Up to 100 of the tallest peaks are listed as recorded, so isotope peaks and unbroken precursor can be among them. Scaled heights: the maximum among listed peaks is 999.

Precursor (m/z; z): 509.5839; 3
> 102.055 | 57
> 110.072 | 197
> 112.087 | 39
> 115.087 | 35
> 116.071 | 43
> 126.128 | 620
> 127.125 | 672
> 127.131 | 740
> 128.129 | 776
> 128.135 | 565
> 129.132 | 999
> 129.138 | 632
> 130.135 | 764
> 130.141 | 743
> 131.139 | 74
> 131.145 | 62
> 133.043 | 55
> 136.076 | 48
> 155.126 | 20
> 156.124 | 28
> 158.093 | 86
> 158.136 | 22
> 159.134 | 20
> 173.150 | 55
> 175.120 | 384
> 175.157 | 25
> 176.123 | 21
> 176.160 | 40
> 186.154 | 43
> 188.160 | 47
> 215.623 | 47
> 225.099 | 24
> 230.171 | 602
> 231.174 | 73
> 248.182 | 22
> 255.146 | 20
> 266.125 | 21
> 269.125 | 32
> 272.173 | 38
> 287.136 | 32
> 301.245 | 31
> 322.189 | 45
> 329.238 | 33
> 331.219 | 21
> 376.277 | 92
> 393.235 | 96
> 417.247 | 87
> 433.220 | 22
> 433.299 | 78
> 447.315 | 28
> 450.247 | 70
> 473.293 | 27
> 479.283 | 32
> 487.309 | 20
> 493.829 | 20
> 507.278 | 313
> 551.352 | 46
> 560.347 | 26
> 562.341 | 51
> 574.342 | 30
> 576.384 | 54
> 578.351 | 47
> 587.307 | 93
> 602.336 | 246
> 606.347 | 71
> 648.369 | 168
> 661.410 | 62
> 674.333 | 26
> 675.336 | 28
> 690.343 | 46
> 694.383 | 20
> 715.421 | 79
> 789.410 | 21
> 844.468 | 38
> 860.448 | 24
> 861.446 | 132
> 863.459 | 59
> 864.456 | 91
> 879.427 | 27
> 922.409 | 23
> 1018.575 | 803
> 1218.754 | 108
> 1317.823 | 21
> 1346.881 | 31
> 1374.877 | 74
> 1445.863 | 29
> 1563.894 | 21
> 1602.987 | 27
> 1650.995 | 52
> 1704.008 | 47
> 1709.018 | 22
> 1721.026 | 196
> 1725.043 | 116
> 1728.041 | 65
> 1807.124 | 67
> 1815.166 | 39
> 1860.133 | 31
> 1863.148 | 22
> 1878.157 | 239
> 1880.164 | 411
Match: [+229.1629]-YNVSC[+57.0215]SHQFR [99%]
Modified residues: a TMT 6/10/11-plex tag on the N-terminus and carbamidomethylation on C5 | Chemical formula: C63[13C]4H100N19[15N]O19S | Precursor error: -0.0 ppm | Explained intensity: 65% | Organism: Homo sapiens | Residues whose order the peaks leave open: S4-C5
Ion assignments:
  175.120 y1
  322.189 y2
  450.247 y3
  587.307 y4
  674.333 y5
  393.235 b1
  507.278 b2
  606.347 b3
  158.093 y1-NH3
  433.220 y3-NH3
  479.283 a2
  578.351 a3
  110.072 imm(H)
  112.087 imm(R-NH3)
  133.043 imm(C(cam))
  136.076 imm(Y)
  230.171 whole tag
  126.128 reporter
  127.125 reporter
  127.131 reporter
  128.129 reporter
  128.135 reporter
  129.132 reporter
  129.138 reporter
  130.135 reporter
  130.141 reporter
  131.139 reporter
  131.145 reporter
  176.123 y1 M+1
  231.174 whole tag M+1

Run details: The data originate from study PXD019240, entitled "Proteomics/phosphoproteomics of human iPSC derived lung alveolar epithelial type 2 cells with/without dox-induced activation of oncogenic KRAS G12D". Biological source: Homo sapiens. The peptides result from digestion with trypsin. For these measurements the instrument was Q Exactive HF-X. The software merged each recognised isotope cluster into one peak at charge 1.